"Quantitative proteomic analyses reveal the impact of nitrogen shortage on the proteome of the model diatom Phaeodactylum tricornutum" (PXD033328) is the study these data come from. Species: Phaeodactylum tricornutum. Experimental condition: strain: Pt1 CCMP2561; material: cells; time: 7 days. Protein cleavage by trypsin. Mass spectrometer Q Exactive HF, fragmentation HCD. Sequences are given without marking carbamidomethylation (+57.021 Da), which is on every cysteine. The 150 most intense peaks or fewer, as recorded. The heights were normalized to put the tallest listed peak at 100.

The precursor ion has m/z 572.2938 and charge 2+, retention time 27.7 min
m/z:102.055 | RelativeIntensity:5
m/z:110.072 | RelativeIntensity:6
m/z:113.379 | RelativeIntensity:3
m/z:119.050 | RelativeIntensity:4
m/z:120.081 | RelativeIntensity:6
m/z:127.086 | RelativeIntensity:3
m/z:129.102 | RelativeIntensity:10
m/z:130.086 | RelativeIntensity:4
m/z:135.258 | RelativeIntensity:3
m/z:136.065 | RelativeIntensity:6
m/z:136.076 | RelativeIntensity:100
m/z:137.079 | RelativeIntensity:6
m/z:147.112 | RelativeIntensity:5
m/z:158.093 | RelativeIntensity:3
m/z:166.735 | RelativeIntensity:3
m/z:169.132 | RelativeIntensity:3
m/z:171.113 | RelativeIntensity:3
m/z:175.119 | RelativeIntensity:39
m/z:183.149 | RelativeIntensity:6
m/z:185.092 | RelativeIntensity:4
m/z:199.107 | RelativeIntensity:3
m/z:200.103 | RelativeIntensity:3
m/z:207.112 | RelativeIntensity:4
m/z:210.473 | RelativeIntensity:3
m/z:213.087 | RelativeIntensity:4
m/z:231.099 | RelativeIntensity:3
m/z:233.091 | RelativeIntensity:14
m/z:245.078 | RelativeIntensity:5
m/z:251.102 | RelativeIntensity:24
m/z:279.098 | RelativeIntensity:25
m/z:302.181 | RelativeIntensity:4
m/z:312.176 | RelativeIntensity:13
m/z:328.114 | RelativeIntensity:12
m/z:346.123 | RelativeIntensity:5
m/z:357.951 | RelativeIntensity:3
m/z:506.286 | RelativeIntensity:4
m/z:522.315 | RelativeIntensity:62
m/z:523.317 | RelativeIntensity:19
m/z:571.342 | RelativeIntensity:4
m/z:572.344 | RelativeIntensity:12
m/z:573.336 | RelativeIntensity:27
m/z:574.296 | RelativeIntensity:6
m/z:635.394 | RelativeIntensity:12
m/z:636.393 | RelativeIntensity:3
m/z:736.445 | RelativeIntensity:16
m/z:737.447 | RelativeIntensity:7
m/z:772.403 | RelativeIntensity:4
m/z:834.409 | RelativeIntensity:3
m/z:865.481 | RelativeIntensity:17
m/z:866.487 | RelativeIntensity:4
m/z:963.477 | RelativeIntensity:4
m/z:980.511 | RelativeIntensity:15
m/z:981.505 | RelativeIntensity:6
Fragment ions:
* 102.055 = imm. E
* 110.072 = imm. H
* 136.076 = imm. Y
* 137.079 = imm. Y iso1
* 158.093 = y(1)-17
* 175.119 = y(1)
* 213.087 = int ET-18
* 231.099 = int ET
* 245.078 = int DE
* 251.102 = a(2)
* 279.098 = b(2)
* 312.176 = y(2)
* 328.114 = int DET-18
* 346.123 = int DET
* 522.315 = y(4)
* 523.317 = y(4) iso1
* 635.394 = y(5)
* 636.393 = y(5) iso1
* 736.445 = y(6)
* 737.447 = y(6) iso1
* 865.481 = y(7)
* 866.487 = y(7) iso1
* 963.477 = y(8)-17
* 980.511 = y(8)
Leading candidate: YDETLPIHR, probability 0.99
Modified residues: none; Molecular formula: C51H78N14O16; Theoretical neutral mass: 1142.5720 Da; Mass error: +0.9 ppm; Intensity explained: 72%; Protein's organism: Phaeodactylum tricornutum